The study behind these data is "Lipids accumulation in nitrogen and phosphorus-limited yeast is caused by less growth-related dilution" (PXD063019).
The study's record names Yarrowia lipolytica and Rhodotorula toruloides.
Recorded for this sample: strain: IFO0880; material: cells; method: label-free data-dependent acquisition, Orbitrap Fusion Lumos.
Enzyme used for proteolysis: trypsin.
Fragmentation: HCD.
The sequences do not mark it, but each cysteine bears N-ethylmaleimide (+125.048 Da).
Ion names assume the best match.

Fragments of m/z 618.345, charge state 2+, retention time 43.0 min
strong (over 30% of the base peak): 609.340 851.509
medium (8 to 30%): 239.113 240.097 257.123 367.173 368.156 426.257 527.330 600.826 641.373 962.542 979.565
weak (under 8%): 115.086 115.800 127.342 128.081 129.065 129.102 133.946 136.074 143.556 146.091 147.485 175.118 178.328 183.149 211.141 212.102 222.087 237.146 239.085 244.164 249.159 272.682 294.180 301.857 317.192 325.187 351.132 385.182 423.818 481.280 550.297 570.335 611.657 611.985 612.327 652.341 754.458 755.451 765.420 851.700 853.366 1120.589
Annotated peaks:
- 175.118: y(1)+ +R
- 317.192: y(3)+ +AA
- 527.330: y(5)+ +PL
- 641.373: y(6)+ +N
- 754.458: y(7)+ +I
- 851.509: y(8)+ +P
- 426.257: y(8)++
- 979.565: y(9)+ +Q
- 257.123: b(2)+ +QQ
- 385.182: b(3)+ +Q
- 962.542: y(9)-NH3+
- 239.113: b(2)-H2O+
- 240.097: b(2)-NH3+
- 367.173: b(3)-H2O+
- 368.156: b(3)-NH3+
- 609.340: p-H2O++
- 183.149: internal PI-CO
- 211.141: internal PI
- 212.102: internal NP
- 325.187: internal PIN
Plausible peptides: {"QQQPINPLAAR": "99%"}
Theoretical neutral mass: 1234.6782 Da; Intensity explained: 79%; Bonds covered: 7 of 10